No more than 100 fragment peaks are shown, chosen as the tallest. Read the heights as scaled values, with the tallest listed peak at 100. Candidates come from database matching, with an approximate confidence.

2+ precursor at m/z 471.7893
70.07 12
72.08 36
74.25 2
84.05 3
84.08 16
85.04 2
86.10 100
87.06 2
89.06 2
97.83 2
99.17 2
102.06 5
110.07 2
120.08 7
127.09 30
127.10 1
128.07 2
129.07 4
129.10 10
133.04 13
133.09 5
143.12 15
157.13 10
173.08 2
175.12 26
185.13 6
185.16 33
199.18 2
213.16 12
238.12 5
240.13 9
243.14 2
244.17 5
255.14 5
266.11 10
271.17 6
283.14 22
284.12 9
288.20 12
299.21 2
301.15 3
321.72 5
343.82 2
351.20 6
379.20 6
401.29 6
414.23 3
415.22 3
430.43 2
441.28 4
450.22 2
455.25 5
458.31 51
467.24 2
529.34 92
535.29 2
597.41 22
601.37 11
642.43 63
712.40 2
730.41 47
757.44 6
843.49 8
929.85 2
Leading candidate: EK[Carbamyl]IAGLLR
Confidence: 90%
Modifications: carbamylation on K2; Formula: C41H75N13O12; Monoisotopic mass: 941.5658 Da; Error: -1.9 ppm; Matched intensity: 54%; From protein: Chaperone protein HtpG (htpG, Q9I3C5); Protein positions: 400-407; Precursor neutral mass: 941.564 Da
Annotated peaks: imm(E-H2O) (84.05) | imm(L/I) (86.10) | a1 (102.06) | AG internal (129.07) | IA-CO internal (157.13) | y1 (175.12) | IA internal (185.13) | b4++ (243.14) | y2-NH3 (271.17) | b2-H2O (283.14) | b2-NH3 (284.12) | y2 (288.20) | b2 (301.15) | y6++ (321.72) | y3 (401.29) | b3 (414.23) | y4-NH3 (441.28) | y4 (458.31) | y5 (529.34) | y6 (642.43)

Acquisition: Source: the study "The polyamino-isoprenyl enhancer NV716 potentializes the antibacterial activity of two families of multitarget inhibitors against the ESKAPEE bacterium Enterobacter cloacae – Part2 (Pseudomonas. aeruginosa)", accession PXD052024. The sample was obtained from Pseudomonas aeruginosa BWHPSA046. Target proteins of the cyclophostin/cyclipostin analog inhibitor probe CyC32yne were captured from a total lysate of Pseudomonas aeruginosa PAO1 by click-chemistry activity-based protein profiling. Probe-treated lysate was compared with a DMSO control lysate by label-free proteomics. Sample details: strain: PAO1; material: total cell lysate; extract: streptavidin enrichment of desthiobiotin-clicked proteins. Protein digestion was performed with trypsin. Data acquired on Q Exactive Plus. Fragment m/z values are singly charged equivalents where a charge could be assigned, and as recorded otherwise.